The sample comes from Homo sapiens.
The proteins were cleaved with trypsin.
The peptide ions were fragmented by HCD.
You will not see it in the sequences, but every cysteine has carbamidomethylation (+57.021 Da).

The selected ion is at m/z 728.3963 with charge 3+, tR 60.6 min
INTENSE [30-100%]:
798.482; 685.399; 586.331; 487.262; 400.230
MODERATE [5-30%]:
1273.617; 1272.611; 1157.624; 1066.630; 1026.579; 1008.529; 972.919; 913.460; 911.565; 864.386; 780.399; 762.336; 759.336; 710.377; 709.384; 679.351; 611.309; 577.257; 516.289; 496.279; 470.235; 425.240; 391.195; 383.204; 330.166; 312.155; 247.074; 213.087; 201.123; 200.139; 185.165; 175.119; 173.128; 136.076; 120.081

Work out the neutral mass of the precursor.
Neutral mass: 2182.167 Da; formula: (m/z − 1.00728) × 3.

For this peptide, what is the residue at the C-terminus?
Arginine (R)

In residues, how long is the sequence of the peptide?
Its length is 20 residues.

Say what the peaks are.
y1 +R 175.119, y3 +PQ 400.230, y4 +S 487.262, y5 +V 586.331, y6 +V 685.399, y7 +I 798.482, y8 +I 911.565, y10 +MD 1157.624, b3 +ETV 330.166, b9 913.460, b12 +LMD 1272.611, y3-NH3 383.204, y4-NH3 470.235, b2-H2O 213.087, b3-H2O 312.155, b4-H2O 425.240, b5-H2O 496.279, b6-NH3 611.309, b7-H2O 709.384, b7-NH3 710.377, b10-H2O 1008.529, internal-TV-CO 173.128, internal-TV 201.123, internal-MD 247.074, b12 isotope 1273.617

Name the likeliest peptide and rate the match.
1. ETVLANVEGLMDIIVVSPQR [near certain, 99%]

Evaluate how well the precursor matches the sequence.
Since the calculated m/z is 728.3962, the error works out to +0.1 ppm.

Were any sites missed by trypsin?
Missed sites: 0.

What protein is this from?
Low-density lipoprotein receptor-related protein 4 (LRP4, O75096), residues 1591 to 1610.